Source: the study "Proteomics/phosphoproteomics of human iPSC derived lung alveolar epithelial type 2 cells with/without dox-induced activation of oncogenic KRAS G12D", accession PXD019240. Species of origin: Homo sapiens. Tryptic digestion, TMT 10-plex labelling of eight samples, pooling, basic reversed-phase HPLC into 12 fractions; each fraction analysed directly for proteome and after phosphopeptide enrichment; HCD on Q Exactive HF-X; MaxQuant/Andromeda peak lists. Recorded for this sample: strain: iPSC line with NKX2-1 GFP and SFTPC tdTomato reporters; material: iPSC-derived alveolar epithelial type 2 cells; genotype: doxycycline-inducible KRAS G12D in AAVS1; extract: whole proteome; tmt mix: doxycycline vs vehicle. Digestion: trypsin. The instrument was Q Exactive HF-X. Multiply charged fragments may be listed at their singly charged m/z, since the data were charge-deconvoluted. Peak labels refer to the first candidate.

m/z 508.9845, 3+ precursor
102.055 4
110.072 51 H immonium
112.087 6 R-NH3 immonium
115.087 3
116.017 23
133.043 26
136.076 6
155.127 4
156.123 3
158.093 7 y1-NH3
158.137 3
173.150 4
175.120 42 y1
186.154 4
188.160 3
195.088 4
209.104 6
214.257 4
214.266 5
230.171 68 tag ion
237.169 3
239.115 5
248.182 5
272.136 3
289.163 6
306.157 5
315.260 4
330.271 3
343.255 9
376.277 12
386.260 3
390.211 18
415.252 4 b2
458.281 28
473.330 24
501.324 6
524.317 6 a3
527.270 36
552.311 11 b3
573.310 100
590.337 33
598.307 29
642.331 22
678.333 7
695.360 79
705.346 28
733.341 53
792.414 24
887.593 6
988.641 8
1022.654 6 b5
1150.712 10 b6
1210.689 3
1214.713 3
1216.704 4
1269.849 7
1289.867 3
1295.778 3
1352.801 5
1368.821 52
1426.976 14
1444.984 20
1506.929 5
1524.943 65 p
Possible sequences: {"[+229.1629]-GQHIK[+229.1629]QLSR": "good"}
PTMs: a TMT 6/10/11-plex tag on the N-terminus and a TMT 6/10/11-plex tag on K5
Calculated monoisotopic mass: 1523.9302 Da
Matched intensity: 26%
Measured neutral mass: 1523.932 Da